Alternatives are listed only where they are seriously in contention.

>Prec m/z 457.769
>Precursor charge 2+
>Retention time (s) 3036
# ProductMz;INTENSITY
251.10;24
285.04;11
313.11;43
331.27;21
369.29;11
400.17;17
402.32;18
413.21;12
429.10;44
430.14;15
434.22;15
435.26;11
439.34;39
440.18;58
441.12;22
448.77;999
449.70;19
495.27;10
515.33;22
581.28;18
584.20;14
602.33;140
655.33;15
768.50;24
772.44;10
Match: (fo)-NGLSLAALK 85%
Modifications: formylation on the N-terminus
Molecular formula: C40H71N11O13
Matched intensity: 78%
Protein's organism: Homo sapiens
Measured neutral mass: 913.523 Da
Labelled peaks:
313.11  b3
331.27  y3
400.17  b4
448.77  p-H2O++
515.33  y5
602.33  y6
655.33  b7
768.50  b8

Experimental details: Species sampled: Homo sapiens. Experimental condition: strain: JVM-3; material: cells; treatment: Siglec-7(R124A)-Fc binding-deficient control bait; extract: streptavidin pull-down of proximity-biotinylated proteins. Cleaved with trypsin. The mass spectrometer used was LTQ Orbitrap Elite, with CID as the fragmentation method. Low-resolution MS/MS; allow 0.5 m/z on fragment masses.